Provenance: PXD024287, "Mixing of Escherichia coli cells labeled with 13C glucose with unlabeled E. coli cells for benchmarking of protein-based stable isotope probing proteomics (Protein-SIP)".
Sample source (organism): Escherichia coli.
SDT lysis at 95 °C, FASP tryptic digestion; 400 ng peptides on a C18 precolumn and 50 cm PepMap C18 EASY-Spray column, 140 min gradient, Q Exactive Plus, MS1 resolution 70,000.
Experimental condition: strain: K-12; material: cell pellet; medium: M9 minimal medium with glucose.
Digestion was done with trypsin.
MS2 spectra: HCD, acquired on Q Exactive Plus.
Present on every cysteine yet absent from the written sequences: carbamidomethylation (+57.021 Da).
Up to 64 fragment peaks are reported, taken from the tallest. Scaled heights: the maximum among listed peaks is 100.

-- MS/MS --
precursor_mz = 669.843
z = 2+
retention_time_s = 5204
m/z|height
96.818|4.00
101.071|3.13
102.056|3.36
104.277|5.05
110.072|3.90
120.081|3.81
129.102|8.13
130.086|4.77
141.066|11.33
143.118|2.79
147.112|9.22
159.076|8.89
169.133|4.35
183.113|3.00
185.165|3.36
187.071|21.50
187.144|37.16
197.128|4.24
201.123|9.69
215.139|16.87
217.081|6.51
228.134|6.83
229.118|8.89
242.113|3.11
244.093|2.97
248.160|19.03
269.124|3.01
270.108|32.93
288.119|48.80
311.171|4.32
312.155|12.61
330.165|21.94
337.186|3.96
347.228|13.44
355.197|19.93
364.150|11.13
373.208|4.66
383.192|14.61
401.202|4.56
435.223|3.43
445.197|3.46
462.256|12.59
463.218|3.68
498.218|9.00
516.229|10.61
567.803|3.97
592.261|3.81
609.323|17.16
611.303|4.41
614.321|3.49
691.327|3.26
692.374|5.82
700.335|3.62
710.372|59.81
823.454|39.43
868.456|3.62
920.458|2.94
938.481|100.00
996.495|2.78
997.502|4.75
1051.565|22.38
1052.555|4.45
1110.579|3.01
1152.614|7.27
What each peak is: 938.48 y(8), 710.37 y(6), 288.12 b(3), 823.45 y(7), 187.14 internal-TL-CO, 270.11 b(3)-H2O, 1051.57 y(9), 330.17 internal-DTL, 187.07 b(2), 248.16 y(2), 609.32 y(5), 215.14 internal-TL, 383.19 b(4)-H2O, 347.23 y(3), 312.16 internal-DTL-H2O, 462.26 y(4), 364.15 internal-TFD, 516.23 b(5), 201.12 internal-VT, 147.11 y(1), 498.22 b(5)-H2O, 159.08 a(2), 229.12 internal-LD, 129.10 y(1)-H2O, 1152.61 y(10), 217.08 internal-DT, 130.09 y(1)-NH3, 373.21 a(4), 401.20 b(4), 611.30 b(6)-H2O, 197.13 internal-TL-H2O, 567.80 y(10)-H2O(2+), 120.08 imm F, 463.22 internal-TFDV, 183.11 internal-VT-H2O
Possible identities:
  ADTLDITFDVTK: 99%
Modified residues: none; Chemical formula: C59H95N13O22; Theoretical neutral mass: 1337.6715 Da; Share of listed intensity explained: 82%; Bond coverage: 10 of 11; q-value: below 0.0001; Protein: Glutamate synthase [NADPH] large chain (gltB, P09831); Protein positions: 575-586; Organism: Escherichia coli; Order taken from the database: A1-D2